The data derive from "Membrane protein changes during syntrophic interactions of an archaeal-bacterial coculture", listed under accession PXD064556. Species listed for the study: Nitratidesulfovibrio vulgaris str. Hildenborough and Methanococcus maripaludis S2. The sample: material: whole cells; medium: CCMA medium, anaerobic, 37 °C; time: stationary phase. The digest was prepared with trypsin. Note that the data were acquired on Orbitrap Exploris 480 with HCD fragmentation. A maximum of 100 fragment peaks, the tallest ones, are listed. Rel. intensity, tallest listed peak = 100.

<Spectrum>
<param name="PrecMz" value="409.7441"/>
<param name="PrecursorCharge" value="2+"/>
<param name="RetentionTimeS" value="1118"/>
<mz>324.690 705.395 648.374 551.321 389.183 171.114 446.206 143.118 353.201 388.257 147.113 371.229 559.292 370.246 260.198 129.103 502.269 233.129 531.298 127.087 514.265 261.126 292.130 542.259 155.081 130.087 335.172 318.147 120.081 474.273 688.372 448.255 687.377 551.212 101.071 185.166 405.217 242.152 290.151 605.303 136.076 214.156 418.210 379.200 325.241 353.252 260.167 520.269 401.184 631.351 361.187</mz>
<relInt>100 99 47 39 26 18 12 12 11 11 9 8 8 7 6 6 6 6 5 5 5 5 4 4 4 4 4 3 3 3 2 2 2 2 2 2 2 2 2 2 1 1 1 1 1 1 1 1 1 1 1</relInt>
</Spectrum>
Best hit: LGPYQIK
Certainty: 99%
Close rivals: none
Formula: C39H63N9O10 | Theoretical neutral mass: 817.4698 Da | Mass error: +4.7 ppm | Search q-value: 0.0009 | Protein match: Formylmethanofuran--tetrahydromethanopterin formyltransferase (ftr, Q6LWU5) | Stretches of unproven order: none
Peak annotations:
324.690  y5^2
705.395  y6
648.374  y5
551.321  y4
389.183  internal PYQ
171.114  b2
446.206  internal GPYQ
143.118  a2
353.201  y6^2
388.257  y3
147.113  y1
371.229  y3-NH3
559.292  b5
370.246  y3-H2O
260.198  y2
129.103  y1-H2O
502.269  internal PYQI
233.129  internal PY-CO
531.298  a5
127.087  internal GP-CO
261.126  internal PY
292.130  internal YQ
542.259  b5-NH3
155.081  internal GP
130.087  y1-NH3
318.147  internal GPY
688.372  y6-NH3
101.071  Imm-Q
405.217  internal YQI
242.152  internal QI
136.076  Imm-Y
214.156  internal QI-CO
631.351  y5-NH3